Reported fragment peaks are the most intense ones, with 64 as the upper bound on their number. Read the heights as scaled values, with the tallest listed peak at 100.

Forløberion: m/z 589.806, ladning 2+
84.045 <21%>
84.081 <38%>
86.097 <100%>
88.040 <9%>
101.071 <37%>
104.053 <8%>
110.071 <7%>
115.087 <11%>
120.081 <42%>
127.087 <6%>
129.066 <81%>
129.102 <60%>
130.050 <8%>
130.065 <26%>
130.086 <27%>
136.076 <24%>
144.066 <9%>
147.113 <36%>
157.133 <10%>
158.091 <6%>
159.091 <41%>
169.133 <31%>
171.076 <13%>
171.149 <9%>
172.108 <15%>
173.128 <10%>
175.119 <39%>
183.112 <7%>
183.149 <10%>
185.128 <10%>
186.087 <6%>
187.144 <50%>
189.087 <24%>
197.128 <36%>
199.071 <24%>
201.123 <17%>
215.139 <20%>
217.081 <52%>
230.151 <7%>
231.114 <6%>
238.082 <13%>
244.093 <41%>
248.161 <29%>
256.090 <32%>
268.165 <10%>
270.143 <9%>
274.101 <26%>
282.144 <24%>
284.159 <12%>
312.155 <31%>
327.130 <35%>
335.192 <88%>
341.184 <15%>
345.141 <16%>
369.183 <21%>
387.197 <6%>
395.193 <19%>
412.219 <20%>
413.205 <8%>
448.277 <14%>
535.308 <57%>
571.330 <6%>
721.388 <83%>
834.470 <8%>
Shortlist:
1) AGDTLWSLSTK | 99%
PTMs: none | Elemental formula: C52H83N13O18 | Theoretical neutral mass: 1177.5979 Da | Matched intensity: 67% | Cleavages seen: 9 of 10
Fragment matches: {"y1": 147.11, "y2": 248.16, "y3": 335.19, "y4": 448.28, "y5": 535.31, "y6": 721.39, "y7": 834.47, "b2": 129.07, "b3": 244.09, "b4": 345.14, "y1-18": 129.10, "y1-17": 130.09, "y2-18": 230.15, "b4-18": 327.13, "a2": 101.07, "int. ST-18": 171.08, "int. SL-28": 173.13, "int. SL-18": 183.11, "int. TL-28": 187.14, "int. ST": 189.09, "int. TL-18": 197.13, "int. DT-18": 199.07, "int. SL": 201.12, "int. TL": 215.14, "int. DT": 217.08, "int. GDT": 274.10, "Imm-K-17": 84.08, "Imm-L/I": 86.10, "Imm-D": 88.04, "Imm-W": 159.09}

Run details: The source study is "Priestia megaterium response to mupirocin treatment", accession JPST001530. Sample species: Priestia megaterium NBRC 15308 = ATCC 14581. The peptides result from digestion with trypsin. Spectra from Q Exactive.